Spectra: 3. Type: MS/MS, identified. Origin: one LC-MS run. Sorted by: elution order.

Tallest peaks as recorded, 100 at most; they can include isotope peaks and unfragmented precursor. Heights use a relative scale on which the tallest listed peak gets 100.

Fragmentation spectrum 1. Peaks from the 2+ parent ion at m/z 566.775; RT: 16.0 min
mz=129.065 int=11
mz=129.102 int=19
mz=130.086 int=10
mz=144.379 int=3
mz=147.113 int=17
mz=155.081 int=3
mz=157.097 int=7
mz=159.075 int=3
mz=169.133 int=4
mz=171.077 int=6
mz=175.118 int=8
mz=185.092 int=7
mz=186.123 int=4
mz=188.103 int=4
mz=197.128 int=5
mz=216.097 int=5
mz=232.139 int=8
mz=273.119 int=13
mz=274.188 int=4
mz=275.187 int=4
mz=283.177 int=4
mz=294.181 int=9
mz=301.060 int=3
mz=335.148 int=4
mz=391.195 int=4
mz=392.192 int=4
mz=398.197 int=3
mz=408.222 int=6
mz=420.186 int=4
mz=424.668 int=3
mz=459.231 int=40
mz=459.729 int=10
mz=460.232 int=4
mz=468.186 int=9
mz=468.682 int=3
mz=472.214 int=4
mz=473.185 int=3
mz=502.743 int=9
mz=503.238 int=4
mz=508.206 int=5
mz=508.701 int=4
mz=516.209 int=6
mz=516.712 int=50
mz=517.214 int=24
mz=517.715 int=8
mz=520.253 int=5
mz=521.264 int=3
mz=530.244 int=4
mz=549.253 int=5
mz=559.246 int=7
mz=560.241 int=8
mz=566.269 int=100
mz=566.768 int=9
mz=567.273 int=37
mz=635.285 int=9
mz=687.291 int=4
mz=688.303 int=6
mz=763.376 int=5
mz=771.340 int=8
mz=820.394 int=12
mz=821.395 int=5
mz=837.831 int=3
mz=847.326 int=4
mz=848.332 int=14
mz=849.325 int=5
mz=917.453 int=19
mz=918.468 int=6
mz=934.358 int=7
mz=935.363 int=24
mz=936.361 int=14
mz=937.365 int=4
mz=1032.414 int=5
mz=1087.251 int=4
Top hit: GASPGKDC[Carbamidomethyl]NVK
Match confidence: 0.99
Calculated mass: 1131.5343 Da; Bonds covered: 7 of 10; Source protein: Lysozyme (P48816); Species: Bombyx mori
Peak assignments:
147.11 y1 +K
520.25 y4 +C[Carbamidomethyl]NV
635.29 y5 +D
763.38 y6 +K
820.39 y7 +G
917.45 y8 +P
459.23 y8²⁺
502.74 y9²⁺ +S
129.07 b2 +GA
216.10 b3 +S
129.10 y1-H2O
130.09 y1-NH3
188.10 a3
283.18 internal-PGK
459.73 y8²⁺ 13C
460.23 y8²⁺ 13C2
821.40 y7 13C

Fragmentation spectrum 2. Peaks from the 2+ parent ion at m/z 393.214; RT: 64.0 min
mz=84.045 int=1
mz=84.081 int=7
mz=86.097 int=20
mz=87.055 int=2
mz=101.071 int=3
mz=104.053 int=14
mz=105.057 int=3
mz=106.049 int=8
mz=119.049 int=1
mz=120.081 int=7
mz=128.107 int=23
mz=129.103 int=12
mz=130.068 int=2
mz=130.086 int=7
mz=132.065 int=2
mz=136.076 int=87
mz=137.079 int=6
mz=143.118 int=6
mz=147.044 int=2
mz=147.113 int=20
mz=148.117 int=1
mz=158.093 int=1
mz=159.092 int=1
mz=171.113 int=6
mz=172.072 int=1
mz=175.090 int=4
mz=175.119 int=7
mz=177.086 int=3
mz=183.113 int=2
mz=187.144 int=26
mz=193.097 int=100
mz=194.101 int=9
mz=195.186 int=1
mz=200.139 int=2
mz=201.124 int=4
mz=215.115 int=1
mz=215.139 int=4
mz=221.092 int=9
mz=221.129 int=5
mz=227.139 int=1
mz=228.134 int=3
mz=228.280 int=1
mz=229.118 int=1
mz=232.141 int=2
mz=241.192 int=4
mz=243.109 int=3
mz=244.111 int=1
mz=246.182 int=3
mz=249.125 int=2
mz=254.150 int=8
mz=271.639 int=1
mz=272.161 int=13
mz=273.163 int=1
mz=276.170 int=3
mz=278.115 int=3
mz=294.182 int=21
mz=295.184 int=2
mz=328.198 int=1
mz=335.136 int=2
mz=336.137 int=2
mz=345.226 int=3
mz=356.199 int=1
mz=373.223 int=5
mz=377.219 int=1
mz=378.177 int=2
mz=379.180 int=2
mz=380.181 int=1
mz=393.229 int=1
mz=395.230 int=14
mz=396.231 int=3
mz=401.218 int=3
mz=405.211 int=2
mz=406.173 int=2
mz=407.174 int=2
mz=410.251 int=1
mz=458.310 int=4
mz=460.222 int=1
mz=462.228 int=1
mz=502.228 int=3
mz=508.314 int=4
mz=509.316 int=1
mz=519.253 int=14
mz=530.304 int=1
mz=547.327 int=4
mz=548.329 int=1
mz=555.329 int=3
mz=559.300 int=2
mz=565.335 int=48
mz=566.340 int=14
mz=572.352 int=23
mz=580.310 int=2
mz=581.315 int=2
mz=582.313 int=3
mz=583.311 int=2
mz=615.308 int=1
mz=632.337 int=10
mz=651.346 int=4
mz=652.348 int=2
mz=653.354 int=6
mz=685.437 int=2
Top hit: GYGLTFK
Match confidence: 0.98
Calculated mass: 784.4119 Da; Bonds covered: 5 of 6; Source protein: Dolichyl-diphosphooligosaccharide--protein glycosyltransferase 48 kDa subunit (778504, A0FDQ5); Species: Bombyx mori
Peak assignments:
147.11 y1 +K
294.18 y2 +F
395.23 y3 +T
508.31 y4 +L
565.34 y5 +G
221.09 b2 +GY
278.12 b3 +G
129.10 y1-H2O
130.09 y1-NH3
276.17 y2-H2O
377.22 y3-H2O
547.33 y5-H2O
193.10 a2
143.12 internal-GL-CO
171.11 internal-GL
187.14 internal-LT-CO
215.14 internal-LT
221.13 internal-TF-CO
249.13 internal-TF
254.15 internal-GLT-H2O
272.16 internal-GLT
84.08 imm(K-NH3)
86.10 imm(L/I)
120.08 imm(F)
136.08 imm(Y)
137.08 imm(Y) 13C
148.12 y1 13C
194.10 a2 13C
273.16 internal-GLT 13C
295.18 y2 13C
396.23 y3 13C
509.32 y4 13C
548.33 y5-H2O 13C
566.34 y5 13C

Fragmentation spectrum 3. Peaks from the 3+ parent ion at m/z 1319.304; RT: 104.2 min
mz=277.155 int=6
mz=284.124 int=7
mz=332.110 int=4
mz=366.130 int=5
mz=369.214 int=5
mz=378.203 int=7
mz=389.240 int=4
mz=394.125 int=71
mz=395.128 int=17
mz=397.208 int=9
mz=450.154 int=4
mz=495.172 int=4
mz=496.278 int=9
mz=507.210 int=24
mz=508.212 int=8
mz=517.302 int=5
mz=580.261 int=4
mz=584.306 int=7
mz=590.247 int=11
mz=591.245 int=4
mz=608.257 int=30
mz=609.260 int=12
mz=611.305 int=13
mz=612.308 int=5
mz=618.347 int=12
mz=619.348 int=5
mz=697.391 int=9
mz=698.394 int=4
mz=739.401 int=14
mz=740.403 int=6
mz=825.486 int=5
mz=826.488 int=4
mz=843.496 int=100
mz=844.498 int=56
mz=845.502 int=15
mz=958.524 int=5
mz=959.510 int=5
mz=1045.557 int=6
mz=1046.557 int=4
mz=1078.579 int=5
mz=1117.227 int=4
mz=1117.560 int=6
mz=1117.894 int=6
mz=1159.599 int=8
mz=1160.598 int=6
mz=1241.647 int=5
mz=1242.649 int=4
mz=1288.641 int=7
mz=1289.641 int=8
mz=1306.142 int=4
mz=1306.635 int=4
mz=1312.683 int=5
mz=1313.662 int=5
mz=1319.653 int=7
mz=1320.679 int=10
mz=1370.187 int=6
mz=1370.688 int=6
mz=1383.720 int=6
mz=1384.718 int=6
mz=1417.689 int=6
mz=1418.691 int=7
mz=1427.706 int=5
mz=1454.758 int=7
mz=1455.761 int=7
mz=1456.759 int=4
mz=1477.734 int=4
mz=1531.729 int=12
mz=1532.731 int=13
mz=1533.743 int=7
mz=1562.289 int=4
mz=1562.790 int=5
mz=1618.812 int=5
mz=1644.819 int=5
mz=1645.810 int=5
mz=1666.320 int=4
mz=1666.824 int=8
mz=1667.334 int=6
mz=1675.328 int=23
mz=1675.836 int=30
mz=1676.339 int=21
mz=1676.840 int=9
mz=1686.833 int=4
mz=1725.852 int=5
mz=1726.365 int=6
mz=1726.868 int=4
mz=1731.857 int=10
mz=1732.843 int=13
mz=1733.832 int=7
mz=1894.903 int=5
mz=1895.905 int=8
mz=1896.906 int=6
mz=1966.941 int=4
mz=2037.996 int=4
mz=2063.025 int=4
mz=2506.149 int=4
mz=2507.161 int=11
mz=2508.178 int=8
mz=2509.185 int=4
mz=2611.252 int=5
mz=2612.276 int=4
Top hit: DDYLTPEGLVDKPELYAAAYSLNEENSDPKTQELK
Match confidence: 0.99
Calculated mass: 3954.8899 Da; Bonds covered: 16 of 34
Peak assignments:
389.24 y3 +ELK
517.30 y4 +Q
618.35 y5 +T
843.50 y7 +PK
958.52 y8 +D
1045.56 y9 +S
1159.60 y10 +N
1288.64 y11 +E
1417.69 y12 +E
1531.73 y13 +N
1644.82 y14 +L
1731.86 y15 +S
1894.90 y16 +Y
394.13 b3 +DDY
507.21 b4 +L
608.26 b5 +T
825.49 y7-H2O
1418.69 y25-NH3²⁺
1666.32 y30-NH3²⁺
590.25 b5-H2O
366.13 a3
580.26 a5
277.16 internal-YL
284.12 internal-PEG
378.20 internal-YLT
397.21 internal-PEGL
496.28 internal-PEGLV
584.31 internal-PKTQE
611.31 internal-PEGLVD
697.39 internal-PKTQEL
395.13 b3 13C
508.21 b4 13C
591.25 b5-H2O 13C
609.26 b5 13C
612.31 internal-PEGLVD 13C
619.35 y5 13C
698.39 internal-PKTQEL 13C
826.49 y7-H2O 13C
844.50 y7 13C
845.50 y7 13C2
1046.56 y9 13C
1160.60 y10 13C
1289.64 y11 13C
1532.73 y13 13C
1533.74 y13 13C2
1645.81 y14 13C
1666.82 y30-NH3²⁺ 13C
1667.33 y30-NH3²⁺ 13C2
1895.91 y16 13C
1896.91 y16 13C2

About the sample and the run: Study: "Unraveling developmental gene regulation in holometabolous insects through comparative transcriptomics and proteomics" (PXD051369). Derived from Bombyx mori. Conditions of this sample: material: whole animal; time: egg, freshly laid (white); stage: egg. Digestion was done with trypsin. MS/MS on Orbitrap Exploris 480, fragmentation by HCD.